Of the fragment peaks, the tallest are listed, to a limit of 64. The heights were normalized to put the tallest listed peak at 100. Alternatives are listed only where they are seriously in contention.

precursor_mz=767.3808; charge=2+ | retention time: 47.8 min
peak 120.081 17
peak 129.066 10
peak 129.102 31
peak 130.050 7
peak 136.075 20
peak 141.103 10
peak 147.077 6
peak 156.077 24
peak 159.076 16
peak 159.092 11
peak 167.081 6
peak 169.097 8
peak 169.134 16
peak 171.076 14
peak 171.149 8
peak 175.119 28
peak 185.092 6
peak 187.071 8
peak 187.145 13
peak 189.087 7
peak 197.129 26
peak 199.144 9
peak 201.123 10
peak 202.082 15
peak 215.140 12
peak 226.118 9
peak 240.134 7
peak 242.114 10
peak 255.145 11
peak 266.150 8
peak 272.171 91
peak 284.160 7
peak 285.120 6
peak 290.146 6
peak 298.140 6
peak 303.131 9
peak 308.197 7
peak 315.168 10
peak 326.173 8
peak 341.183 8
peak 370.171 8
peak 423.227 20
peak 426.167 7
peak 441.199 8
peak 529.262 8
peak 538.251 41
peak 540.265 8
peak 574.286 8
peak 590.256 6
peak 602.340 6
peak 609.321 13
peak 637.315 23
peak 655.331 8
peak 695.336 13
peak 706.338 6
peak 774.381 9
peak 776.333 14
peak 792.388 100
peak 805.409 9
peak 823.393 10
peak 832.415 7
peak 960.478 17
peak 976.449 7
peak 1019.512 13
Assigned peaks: y1 +H at 156.077; y2 +V at 255.145; y3 +D at 370.171; y6 +PLD at 695.336; y7 +P at 792.388; y9 +PA at 960.478; b2 +AS at 159.076; b6 at 574.286; y7-H2O at 774.381; b3-H2O at 242.114; internal-PAP at 266.150; internal-TSN-H2O at 285.120; internal-TSN at 303.131; internal-PPL at 308.197; internal-SNL at 315.168; internal-PLD at 326.173; internal-PLDD at 441.199; internal-PPLDD at 538.251; internal-PLDDV at 540.265; internal-PPLDDV at 637.315
Peptide call: ASTSNLPAPPLDDVH, 99%
Mass error: -0.0 ppm
Intensity explained: 38%
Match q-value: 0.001
Precursor neutral mass: 1532.747 Da

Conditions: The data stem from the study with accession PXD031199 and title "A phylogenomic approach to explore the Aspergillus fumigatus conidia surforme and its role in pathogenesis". Recorded for this sample: material: conidial surface peptides (trypsin shaving); medium: potato dextrose agar. The peptides result from digestion with trypsin. The instrument used was Q Exactive HF.